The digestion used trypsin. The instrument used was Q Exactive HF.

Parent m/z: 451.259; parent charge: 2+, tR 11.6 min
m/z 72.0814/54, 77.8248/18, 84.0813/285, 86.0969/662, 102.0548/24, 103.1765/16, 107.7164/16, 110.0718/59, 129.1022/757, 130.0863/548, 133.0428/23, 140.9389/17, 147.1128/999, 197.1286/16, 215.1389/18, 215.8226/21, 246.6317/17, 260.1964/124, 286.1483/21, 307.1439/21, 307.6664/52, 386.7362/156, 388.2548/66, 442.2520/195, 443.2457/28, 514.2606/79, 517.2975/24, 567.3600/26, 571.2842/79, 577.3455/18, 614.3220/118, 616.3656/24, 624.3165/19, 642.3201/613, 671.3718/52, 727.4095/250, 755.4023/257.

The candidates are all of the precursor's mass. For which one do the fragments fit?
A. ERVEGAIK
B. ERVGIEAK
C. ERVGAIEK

Option A: ERVEGAIK.

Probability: 99%
Peak identities: 72.08 (immonium V) | 84.08 (immonium K-NH3) | 86.10 (immonium L/I) | 102.05 (a_1) | 129.10 (y_1-H2O) | 130.09 (y_1-NH3) | 147.11 (y_1) | 260.20 (y_2) | 286.15 (b_2) | 386.74 (y_7^2+) | 388.25 (y_4) | 442.25 (prec-H2O^2+) | 514.26 (b_4) | 517.30 (y_5) | 571.28 (b_5) | 614.32 (a_6) | 616.37 (y_6) | 642.32 (b_6) | 727.41 (a_7) | 755.40 (b_7)